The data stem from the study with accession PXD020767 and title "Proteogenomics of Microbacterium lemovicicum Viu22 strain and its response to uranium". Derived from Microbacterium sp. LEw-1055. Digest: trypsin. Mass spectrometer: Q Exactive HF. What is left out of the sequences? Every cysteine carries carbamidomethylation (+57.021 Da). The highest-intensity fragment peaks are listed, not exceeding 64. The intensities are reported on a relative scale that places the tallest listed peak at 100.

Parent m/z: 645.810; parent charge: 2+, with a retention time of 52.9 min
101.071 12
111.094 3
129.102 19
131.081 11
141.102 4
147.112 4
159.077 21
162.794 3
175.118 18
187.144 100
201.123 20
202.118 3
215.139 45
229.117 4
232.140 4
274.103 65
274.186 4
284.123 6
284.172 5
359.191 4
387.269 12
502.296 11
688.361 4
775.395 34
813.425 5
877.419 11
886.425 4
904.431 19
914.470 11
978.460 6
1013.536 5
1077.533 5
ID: TGDLESADDIVR
Reliability: very high
Molecular formula: C52H87N15O23; Theoretical neutral mass: 1289.6099 Da; Explained intensity: 47%; Bonds covered: 9 of 11; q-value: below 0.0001; Neutral mass: 1289.605 Da; Order not fixed by the main ion series: T1-G2, A7-D8
Ions assigned:
101.071 12 ?
111.094 3 ?
129.102 19 ?
131.081 11 a(2)+
141.102 4 ?
147.112 4 ?
159.077 21 b(2)+
162.794 3 ?
175.118 18 y(1)+
187.144 100 ?
201.123 20 internal-DL-CO
202.118 3 ?
215.139 45 ?
229.117 4 internal-DL
232.140 4 ?
274.103 65 b(3)+
274.186 4 y(2)+
284.123 6 ?
284.172 5 ?
359.191 4 ?
387.269 12 y(3)+
502.296 11 y(4)+
688.361 4 y(6)+
775.395 34 y(7)+
813.425 5 ?
877.419 11 ?
886.425 4 y(8)-H2O+
904.431 19 y(8)+
914.470 11 ?
978.460 6 ?
1013.536 5 ?
1077.533 5 ?